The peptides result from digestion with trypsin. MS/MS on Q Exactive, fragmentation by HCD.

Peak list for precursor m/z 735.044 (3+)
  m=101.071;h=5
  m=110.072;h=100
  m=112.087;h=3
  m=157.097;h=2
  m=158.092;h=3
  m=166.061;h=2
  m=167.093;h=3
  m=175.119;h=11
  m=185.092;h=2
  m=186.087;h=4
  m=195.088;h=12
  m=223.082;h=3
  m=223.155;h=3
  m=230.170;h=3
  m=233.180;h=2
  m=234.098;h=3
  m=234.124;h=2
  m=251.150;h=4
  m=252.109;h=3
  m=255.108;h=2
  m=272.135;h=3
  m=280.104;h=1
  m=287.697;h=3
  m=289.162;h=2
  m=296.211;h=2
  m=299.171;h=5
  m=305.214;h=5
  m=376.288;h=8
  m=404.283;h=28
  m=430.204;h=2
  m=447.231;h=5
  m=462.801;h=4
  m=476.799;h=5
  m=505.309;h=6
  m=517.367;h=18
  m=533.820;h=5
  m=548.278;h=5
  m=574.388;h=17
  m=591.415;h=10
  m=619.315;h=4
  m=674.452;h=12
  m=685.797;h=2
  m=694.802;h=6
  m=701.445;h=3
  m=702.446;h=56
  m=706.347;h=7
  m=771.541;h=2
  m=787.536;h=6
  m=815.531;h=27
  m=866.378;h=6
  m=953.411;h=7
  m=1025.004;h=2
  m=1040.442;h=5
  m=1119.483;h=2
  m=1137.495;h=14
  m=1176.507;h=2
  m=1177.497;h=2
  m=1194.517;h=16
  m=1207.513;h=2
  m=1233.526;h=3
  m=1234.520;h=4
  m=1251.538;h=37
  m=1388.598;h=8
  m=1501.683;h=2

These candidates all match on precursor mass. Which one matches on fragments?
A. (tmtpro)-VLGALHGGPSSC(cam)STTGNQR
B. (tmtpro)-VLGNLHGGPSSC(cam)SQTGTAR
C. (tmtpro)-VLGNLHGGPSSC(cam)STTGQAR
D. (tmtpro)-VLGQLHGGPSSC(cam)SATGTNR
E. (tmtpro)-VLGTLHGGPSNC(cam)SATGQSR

(tmtpro)-VLGQLHGGPSSC(cam)SATGTNR, listed as D. The b and y ion matches total 8 for A, 4 for B, 4 for C, 23 for D and 9 for E.

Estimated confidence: 0.99
Assignments: H immonium = 110.072 | b4 = 702.446 | y13 = 1251.538 | b1 = 404.283 | b5 = 815.531 | b2 = 517.367 | b3 = 574.388 | y12 = 1194.517 | y11 = 1137.495 | HG internal = 195.088 | a4 = 674.452 | y1 = 175.119 | y14 = 1388.598 | a1 = 376.288 | y9 = 953.411 | y7 = 706.347 | a5 = 787.536 | y8 = 866.378 | b7^2+ = 505.309 | y14^2+ = 694.802 | y10 = 1040.442 | y5 = 548.278 | y4 = 447.231 | b8^2+ = 533.820 | b6^2+ = 476.799 | tag ion = 305.214 | LGQ internal = 299.171 | Q immonium = 101.071 | y6 = 619.315 | LH internal = 251.150 | y13-NH3 = 1234.520 | GQ internal = 186.087 | LH-CO internal = 223.155 | HGG internal = 252.109 | y2-NH3 = 272.135 | HG-CO internal = 167.093 | y13-H2O = 1233.526 | y1-NH3 = 158.092 | R-NH3 immonium = 112.087 | y2 = 289.162 | y14-H2O^2+ = 685.797 | y15 = 1501.683 | y12-NH3 = 1177.497 | PS-CO internal = 157.097 | y12-H2O = 1176.507 | y11-H2O = 1119.483 | PS internal = 185.092 | y4-NH3 = 430.204